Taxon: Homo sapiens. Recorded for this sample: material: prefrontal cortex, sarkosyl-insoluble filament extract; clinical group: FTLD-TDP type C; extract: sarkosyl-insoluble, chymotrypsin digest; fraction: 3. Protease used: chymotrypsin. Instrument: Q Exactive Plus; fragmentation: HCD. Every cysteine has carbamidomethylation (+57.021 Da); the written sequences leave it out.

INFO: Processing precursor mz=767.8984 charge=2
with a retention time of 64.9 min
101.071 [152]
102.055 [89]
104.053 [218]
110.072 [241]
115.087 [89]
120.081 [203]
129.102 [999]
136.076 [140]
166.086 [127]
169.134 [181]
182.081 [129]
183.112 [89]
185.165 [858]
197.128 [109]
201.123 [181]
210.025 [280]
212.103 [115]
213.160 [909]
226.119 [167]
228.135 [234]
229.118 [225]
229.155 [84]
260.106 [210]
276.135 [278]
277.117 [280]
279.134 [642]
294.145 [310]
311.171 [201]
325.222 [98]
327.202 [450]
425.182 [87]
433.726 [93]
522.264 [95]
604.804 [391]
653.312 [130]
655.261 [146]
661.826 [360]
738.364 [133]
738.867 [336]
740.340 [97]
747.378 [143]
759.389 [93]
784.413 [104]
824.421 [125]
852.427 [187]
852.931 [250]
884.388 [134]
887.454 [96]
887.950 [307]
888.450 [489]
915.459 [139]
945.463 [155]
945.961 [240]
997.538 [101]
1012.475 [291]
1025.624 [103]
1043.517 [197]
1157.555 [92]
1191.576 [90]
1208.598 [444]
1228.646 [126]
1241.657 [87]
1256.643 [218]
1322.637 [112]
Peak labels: 101.071 (imm(Q)), 102.055 (imm(E)), 104.053 (imm(M)), 120.081 (imm(F)), 166.086 (y1), 185.165 (a2), 213.160 (b2), 276.135 (y2-H2O), 277.117 (y2-NH3), 294.145 (y2), 311.171 (internal NPV), 325.222 (internal PVK), 327.202 (b3), 425.182 (y3), 604.804 (y10++), 653.312 (y11-NH3++), 661.826 (y11++), 759.389 (prec-NH3++), 884.388 (y7), 1012.475 (y8), 1191.576 (y10-NH3), 1208.598 (y10), 1241.657 (b11), 1322.637 (y11)
First choice: VLNPVKDSKEMQF 0.99
Mods: none; Theoretical neutral mass: 1533.7861 Da; Precursor mass error: -2.5 ppm; Backbone bonds with an ion: 7 of 12; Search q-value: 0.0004; From protein: Microtubule-associated protein 1A (MAP1A, P78559); Taxon: Homo sapiens; Neutral mass: 1533.782 Da